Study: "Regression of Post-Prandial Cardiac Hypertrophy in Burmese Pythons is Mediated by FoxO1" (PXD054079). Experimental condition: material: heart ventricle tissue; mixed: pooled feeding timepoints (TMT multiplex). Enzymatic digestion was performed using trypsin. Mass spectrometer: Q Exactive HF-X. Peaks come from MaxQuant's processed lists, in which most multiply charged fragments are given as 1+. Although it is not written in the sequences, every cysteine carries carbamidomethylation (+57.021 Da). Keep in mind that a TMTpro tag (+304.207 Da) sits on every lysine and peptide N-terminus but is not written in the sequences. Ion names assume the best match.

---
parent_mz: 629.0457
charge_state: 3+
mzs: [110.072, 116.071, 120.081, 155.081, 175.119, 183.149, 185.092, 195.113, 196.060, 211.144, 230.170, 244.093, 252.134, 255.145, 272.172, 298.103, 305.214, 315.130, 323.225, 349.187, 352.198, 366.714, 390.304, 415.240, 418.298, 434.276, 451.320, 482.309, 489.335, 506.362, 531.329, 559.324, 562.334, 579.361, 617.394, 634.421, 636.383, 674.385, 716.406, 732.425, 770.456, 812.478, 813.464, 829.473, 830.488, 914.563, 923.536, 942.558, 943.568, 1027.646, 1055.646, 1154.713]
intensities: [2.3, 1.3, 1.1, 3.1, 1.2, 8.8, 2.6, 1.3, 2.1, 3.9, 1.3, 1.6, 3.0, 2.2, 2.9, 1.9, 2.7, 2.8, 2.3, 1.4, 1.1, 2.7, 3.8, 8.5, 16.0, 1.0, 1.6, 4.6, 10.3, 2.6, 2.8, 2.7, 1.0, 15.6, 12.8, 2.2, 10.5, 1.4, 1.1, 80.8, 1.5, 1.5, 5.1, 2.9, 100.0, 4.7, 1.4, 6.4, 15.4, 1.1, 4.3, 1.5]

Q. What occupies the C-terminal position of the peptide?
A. Arginine (R)

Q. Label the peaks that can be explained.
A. int. PG (155.081), y(1) (175.119), int. PI-CO (183.149), int. PP (195.113), int. PI (211.144), int. QD (244.093), int. PPG (252.134), y(2)-NH3 (255.145), y(2) (272.172), whole tag (305.214), int. AQD (315.130), int. PPGP (349.187), a(1) (390.304), b(1) (418.298), y(4) (482.309), b(2) (489.335), int. PPGPPI (559.324), y(5)-NH3 (562.334), y(5) (579.361), b(3) (617.394), y(6) (636.383), y(7)-NH3 (716.406), b(4) (732.425), y(8)-NH3 (813.464), b(5) (829.473), y(8) (830.488), a(6) (914.563), b(6) (942.558), y(9) (943.568), a(7) (1027.646), b(7) (1055.646)

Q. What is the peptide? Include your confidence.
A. IAQDPILPPGPPIPR
Confidence: 99%
Next best: -

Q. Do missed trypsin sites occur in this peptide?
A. It has none.

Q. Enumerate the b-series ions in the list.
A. b1, b2, b3, b4, b5, b6 and b7.

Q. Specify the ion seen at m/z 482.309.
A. You are looking at y(4) at m/z 482.309, which corresponds to the last 4 residues (PIPR), charge 1+.